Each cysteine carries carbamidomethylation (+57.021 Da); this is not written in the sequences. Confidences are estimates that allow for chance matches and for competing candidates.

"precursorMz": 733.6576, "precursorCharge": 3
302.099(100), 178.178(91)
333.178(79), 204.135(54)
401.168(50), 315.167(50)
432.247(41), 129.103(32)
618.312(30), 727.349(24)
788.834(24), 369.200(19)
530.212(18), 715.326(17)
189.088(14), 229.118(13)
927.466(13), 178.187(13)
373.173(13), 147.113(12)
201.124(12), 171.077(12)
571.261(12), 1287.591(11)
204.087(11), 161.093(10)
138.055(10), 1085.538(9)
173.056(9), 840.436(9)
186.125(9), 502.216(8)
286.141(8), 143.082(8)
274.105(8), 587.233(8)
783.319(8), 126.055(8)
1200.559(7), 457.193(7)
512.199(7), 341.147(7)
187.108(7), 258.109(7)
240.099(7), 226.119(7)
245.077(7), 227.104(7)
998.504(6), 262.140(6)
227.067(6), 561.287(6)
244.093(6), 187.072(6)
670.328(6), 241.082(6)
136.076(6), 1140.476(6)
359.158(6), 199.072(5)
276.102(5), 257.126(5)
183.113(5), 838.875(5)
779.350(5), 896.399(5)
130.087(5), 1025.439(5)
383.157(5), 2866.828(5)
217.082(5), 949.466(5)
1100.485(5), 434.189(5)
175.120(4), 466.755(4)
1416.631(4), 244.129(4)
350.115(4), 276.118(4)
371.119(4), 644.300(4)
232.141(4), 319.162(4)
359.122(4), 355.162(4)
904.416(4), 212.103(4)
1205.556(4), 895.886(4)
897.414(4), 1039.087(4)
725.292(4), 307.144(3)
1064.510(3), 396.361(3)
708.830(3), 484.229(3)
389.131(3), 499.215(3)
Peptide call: STSTSTSMESDSASLGVSDHGR, 99%
Modifications: none | Elemental formula: C84H139N27O40S | Calculated mass: 2197.9393 Da | Precursor mass error: +5.3 ppm | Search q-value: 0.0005 | Neutral mass: 2197.951 Da | Order not shown by the fragments: S1-T2, T4-M8
Ions assigned:
- 161.093: a2
- 171.077: b2-18
- 175.120: y1
- 189.088: b2
- 232.141: y2
- 258.109: b3-18
- 276.118: b3
- 359.158: b4-18
- 369.200: y3
- 484.229: y4
- 571.261: y5
- 644.300: y13(2+)
- 670.328: y6
- 708.830: y14(2+)
- 727.349: y7
- 783.319: b8
- 840.436: y8
- 927.466: y9
- 998.504: y10
- 1085.538: y11
- 1200.559: y12
- 1287.591: y13
- 1416.631: y14

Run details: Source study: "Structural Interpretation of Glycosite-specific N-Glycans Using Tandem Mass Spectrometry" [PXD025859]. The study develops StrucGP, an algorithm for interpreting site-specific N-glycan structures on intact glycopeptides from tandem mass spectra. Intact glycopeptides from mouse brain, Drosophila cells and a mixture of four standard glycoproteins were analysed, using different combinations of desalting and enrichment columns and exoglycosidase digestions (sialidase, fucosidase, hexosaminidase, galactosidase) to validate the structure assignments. The sample: organism: Mus musculus; material: brain; treatment: fucosidase. The peptides come from proteins digested with trypsin. These are HCD spectra acquired on Orbitrap Fusion Lumos.